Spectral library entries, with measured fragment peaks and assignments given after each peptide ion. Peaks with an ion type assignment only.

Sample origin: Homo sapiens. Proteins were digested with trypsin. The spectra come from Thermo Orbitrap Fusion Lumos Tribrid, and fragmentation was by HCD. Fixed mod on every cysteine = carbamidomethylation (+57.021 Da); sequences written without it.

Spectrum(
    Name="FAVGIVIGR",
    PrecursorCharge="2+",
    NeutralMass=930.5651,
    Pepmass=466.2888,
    mzs=[86.096, 120.080, 129.102, 143.117, 157.096, 158.092, 171.113, 175.118, 185.164, 191.117, 213.160, 215.114, 219.112, 232.140, 270.180, 328.198, 345.224, 369.247, 444.293, 557.378, 614.398, 713.466, 784.495],
    intensities=[366, 999, 41, 85, 33, 35, 44, 137, 74, 527, 29, 51, 333, 43, 136, 55, 113, 35, 261, 74, 502, 279, 41],
    label=["immonium L/I", "immonium F", "VG-CO internal", "AV-CO internal", "VG internal", "y1-NH3", "AV internal", "y1", "IV-CO internal", "a2", "IV internal", "y2-NH3", "b2", "y2", "VGI internal", "y3-NH3", "y3", "VGIV internal", "y4", "y5", "y6", "y7", "y8"]
)
Match probability: 99%

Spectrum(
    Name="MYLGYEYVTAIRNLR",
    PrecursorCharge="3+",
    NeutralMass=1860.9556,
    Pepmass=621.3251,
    mzs=[104.053, 136.075, 175.118, 193.097, 221.091, 265.118, 267.116, 293.113, 295.110, 334.176, 350.135, 402.246, 422.261, 463.217, 471.795, 541.320, 553.328, 617.848, 654.404, 699.379, 718.886, 725.439, 727.891, 775.424, 784.433, 826.488, 843.515, 865.965, 925.554, 1088.622],
    intensities=[126, 492, 152, 139, 75, 81, 999, 74, 252, 85, 95, 49, 29, 34, 40, 37, 221, 149, 45, 176, 46, 85, 932, 42, 850, 252, 55, 258, 145, 97],
    label=["immonium M", "immonium Y", "y1", "GY-CO internal", "GY internal", "YE-CO internal", "a2", "YE internal", "b2", "YLG internal", "GYE internal", "y3", "y7²⁺", "LGYE internal", "y8²⁺", "y4-NH3", "y9²⁺", "y10²⁺", "y5-NH3", "y11²⁺", "y12-H2O²⁺", "y6-NH3", "y12²⁺", "y13-H2O²⁺", "y13²⁺", "y7-NH3", "y7", "y14²⁺", "y8-NH3", "y9-NH3"]
)
Match probability: 99%